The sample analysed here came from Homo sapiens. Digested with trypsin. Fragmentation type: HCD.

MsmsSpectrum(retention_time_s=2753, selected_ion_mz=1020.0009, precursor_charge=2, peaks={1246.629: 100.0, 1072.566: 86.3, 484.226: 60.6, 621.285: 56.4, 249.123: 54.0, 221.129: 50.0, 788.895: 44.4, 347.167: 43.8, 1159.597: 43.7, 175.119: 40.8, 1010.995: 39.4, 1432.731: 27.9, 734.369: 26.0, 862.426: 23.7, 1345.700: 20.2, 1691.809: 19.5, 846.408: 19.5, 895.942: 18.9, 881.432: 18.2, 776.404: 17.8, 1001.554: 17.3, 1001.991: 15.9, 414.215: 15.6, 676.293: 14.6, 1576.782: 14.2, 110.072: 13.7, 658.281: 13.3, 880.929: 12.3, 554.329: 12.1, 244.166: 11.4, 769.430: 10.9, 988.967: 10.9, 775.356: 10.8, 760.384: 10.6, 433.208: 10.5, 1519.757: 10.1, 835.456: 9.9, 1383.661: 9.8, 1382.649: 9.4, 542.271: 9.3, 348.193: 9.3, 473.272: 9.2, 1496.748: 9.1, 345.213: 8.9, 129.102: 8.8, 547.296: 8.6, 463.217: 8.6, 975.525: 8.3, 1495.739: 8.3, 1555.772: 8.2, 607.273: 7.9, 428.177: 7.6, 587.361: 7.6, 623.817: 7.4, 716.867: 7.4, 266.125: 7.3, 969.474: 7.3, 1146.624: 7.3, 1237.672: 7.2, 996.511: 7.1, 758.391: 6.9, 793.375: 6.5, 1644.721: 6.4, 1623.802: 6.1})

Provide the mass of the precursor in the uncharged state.
2037.987 Da, found by subtracting 1.00728 from the m/z and multiplying the difference by 2.

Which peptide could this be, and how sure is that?
TFVN(+0.98)GSSVSSPIQLHHGDR (very strong)

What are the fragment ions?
{"110.072": "imm(H)", "175.119": "y1", "221.129": "a2", "249.123": "b2", "347.167": "y3", "348.193": "b3", "463.217": "b4", "484.226": "y4", "607.273": "b6", "621.285": "y5", "623.817": "y11^2", "676.293": "b7-H2O", "716.867": "y13^2", "734.369": "y6", "760.384": "y14^2", "775.356": "b8-H2O", "788.895": "y15^2", "793.375": "b8", "846.408": "y16^2", "862.426": "y7", "895.942": "y17^2", "969.474": "y18^2", "1010.995": "parent-H2O^2", "1072.566": "y9", "1159.597": "y10", "1246.629": "y11", "1345.700": "y12", "1432.731": "y13", "1519.757": "y14", "1555.772": "b15", "1576.782": "y15", "1691.809": "y16"}

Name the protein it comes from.
Kinesin-like protein KIF13B (KIF13B, Q9NQT8), residues 513 to 531.

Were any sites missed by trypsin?
No missed cleavages.